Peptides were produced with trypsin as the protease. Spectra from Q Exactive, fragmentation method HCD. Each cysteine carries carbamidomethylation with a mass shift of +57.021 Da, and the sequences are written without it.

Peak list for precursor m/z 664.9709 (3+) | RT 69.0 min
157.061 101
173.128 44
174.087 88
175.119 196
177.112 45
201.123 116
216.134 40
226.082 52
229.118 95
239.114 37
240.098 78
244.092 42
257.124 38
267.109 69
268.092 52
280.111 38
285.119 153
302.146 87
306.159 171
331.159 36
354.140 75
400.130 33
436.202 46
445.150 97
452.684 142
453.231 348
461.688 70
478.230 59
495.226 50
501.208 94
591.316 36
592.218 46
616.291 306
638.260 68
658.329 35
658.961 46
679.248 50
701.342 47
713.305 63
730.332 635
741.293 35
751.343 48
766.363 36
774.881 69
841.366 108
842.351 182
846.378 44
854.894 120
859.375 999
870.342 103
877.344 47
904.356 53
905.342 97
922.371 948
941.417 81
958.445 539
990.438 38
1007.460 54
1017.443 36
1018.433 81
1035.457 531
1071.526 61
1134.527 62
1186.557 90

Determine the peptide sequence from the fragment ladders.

At charge 3+, a precursor m/z of 664.9709 gives a neutral mass of 1991.891 Da.

Beginning at water plus a proton (19.018), read the y ions from the C-terminus:
y1 175.119: +156.101 = R
y2 306.159: +131.040 = M
y3 453.231: +147.072 = F
y4 616.291: +163.060 = Y
y5 730.332: +114.041 = N
y6 859.375: +129.043 = E
y7 958.445: +99.070 = V
y8 1071.526: +113.081 = L/I
y9 1186.557: +115.031 = D
Subtract the last y ion from the whole peptide (MH+): 806.34 = a gap (residues unknown)

The b series is read from the N-terminus and starts from a proton (1.007):
b1 157.061: +156.054 = Q with the terminal +27.99
b2 285.119: +128.058 = Q
b3 445.150: +160.031 = C(+57.02)
b4 592.218: +147.068 = F
b5 679.248: +87.030 = S
b7 922.371: +243.123 = a mass that would fit D + K, or R + S
b8 1035.457: +113.086 = L/I
b9 1134.527: +99.070 = V

Given the precursor mass, the b ion at 679.248 and the y ion at 1186.557 break bonds that are 128.10 apart: K

[Formyl]-QQCFSKDIVENYFMR matches; calculated mass 1991.887 Da. The mass differences alone cannot distinguish L from I.

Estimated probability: 0.90
Peak identities: 175.119 y1 | 306.159 y2 | 453.231 y3 | 616.291 y4 | 730.332 y5 | 859.375 y6 | 958.445 y7 | 1071.526 y8 | 1186.557 y9 | 701.342 y11^2+ | 774.881 y12^2+ | 854.894 y13^2+ | 157.061 b1 | 285.119 b2 | 445.150 b3 | 592.218 b4 | 679.248 b5 | 922.371 b7 | 461.688 b7^2+ | 1035.457 b8 | 1134.527 b9 | 436.202 y3-17 | 713.305 y5-17 | 841.366 y6-18 | 842.351 y6-17 | 941.417 y7-17 | 766.363 y12-17^2+ | 846.378 y13-17^2+ | 267.109 b2-18 | 268.092 b2-17 | 904.356 b7-18 | 905.342 b7-17 | 452.684 b7-18^2+ | 1017.443 b8-18 | 1018.433 b8-17 | 257.124 a2 | 1007.460 a8 | 658.961 parent-18^3+ | 201.123 internal DI-28 | 216.134 internal SK | 226.082 internal EN-18 | 229.118 internal DI | 244.092 internal EN | 331.159 internal SKD | 478.230 internal FSKD